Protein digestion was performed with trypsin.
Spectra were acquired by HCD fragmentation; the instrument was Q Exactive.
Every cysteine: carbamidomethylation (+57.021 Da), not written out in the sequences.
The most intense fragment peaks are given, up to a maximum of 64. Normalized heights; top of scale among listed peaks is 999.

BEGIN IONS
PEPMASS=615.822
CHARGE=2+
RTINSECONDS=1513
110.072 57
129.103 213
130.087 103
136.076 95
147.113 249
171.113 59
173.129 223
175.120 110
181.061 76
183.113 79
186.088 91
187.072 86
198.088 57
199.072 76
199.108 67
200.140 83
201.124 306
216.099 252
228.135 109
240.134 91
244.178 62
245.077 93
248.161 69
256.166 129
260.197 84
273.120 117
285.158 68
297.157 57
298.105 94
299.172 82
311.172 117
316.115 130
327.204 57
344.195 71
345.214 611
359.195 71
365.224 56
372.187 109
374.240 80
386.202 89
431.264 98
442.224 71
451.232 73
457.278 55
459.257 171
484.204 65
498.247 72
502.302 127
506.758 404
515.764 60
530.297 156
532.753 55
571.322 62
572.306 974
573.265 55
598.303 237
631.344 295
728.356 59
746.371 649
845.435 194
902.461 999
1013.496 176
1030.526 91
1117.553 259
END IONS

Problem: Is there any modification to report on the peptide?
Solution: Modifications to report: none.

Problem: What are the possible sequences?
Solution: ISQGVDTANPTK
Conf.: 99%

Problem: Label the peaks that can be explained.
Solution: 147.113 y1; 248.161 y2; 345.214 y3; 459.257 y4; 530.297 y5; 631.344 y6; 746.371 y7; 845.435 y8; 902.461 y9; 1030.526 y10; 515.764 y10^2+; 1117.553 y11; 201.124 b2; 386.202 b4; 129.103 y1-H2O; 130.087 y1-NH3; 327.204 y3-H2O; 728.356 y7-H2O; 1013.496 y10-NH3; 506.758 y10-H2O^2+; 183.113 b2-H2O; 311.172 b3-H2O; 173.129 a2; 171.113 internal PT-CO; 186.088 internal QG; 198.088 internal SQ-H2O; 199.108 internal PT; 216.099 internal SQ; 273.120 internal SQG; 285.158 internal QGV; 372.187 internal SQGV

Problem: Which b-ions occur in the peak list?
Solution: b2 and b4.

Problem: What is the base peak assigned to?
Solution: The ion at m/z 902.461 is y9, corresponding to the last 9 residues (GVDTANPTK), charge 1+.

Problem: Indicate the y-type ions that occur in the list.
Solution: y1, y2, y3, y4, y5, y6, y7, y8, y9, y10 and y11.